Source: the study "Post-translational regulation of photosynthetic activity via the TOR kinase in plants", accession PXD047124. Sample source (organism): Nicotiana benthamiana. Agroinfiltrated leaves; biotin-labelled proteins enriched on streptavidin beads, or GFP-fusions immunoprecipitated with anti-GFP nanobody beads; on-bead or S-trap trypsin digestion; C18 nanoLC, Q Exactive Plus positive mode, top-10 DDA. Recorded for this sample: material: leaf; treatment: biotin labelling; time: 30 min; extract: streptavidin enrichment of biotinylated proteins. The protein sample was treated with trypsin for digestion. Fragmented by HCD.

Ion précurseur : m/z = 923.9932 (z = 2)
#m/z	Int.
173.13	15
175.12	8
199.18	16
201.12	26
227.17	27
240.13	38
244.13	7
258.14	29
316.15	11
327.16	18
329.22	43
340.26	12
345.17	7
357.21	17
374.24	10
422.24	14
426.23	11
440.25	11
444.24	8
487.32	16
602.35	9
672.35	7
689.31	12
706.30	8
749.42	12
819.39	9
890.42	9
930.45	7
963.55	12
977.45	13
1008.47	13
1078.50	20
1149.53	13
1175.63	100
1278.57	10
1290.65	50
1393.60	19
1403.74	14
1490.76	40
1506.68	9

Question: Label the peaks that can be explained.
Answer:
374.24 → y3
487.32 → y4
602.35 → y5
749.42 → y6
963.55 → y8
1175.63 → y10
1290.65 → y11
1403.74 → y12
1490.76 → y13
201.12 → b2
258.14 → b3
357.21 → b4
444.24 → b5
672.35 → b7
240.13 → b3-18
426.23 → b5-18
173.13 → a2
329.22 → a4
244.13 → internal GVS
316.15 → internal SID
345.17 → internal TGVS
689.31 → internal PDTLFD

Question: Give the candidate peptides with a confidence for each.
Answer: VTGVSIDPDTLFDIQVK
Probability correct: 99%
Next best: none

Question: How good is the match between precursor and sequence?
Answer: The theoretical value, m/z 923.9935, yields a relative error of -0.3 ppm.